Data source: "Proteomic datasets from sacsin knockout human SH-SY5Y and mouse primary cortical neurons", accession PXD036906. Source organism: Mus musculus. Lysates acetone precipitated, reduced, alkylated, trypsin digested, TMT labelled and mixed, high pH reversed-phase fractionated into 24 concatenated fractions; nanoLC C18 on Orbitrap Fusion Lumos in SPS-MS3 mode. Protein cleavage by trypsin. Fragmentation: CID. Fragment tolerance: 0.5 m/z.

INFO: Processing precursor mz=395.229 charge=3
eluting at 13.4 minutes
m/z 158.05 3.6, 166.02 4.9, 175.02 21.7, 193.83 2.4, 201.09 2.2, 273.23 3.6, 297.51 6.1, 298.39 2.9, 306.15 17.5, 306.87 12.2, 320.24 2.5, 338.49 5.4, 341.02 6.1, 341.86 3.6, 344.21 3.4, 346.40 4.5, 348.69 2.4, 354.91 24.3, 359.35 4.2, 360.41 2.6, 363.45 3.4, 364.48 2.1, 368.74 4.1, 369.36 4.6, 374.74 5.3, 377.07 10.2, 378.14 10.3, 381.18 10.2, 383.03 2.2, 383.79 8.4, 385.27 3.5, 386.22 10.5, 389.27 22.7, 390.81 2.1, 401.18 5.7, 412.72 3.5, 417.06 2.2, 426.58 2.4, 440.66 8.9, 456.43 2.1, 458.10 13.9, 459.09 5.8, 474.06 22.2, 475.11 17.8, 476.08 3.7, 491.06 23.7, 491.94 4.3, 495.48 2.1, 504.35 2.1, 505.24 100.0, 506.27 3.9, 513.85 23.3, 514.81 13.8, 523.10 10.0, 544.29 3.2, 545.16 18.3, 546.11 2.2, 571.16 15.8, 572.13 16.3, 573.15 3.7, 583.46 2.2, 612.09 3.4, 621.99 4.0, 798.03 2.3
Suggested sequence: (tmt)-RPGVSGPER - firm
Molecular formula: C47[13C]4H87N16[15N]O15
Explained intensity: 42%
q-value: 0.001
From protein: Huntingtin-associated protein 1 (Hap1, O35668)
Stretches of unproven order: P2-V4
Annotation:
  175.02 y1
  273.23 y5^2
  320.24 b4^2
  354.91 b5-18^2
  386.22 b1
  389.27 precursor-18^3
  401.18 y3
  440.66 b7^2
  458.10 y4
  459.09 y4+i
  505.24 b8^2
  545.16 y5
  546.11 y5+i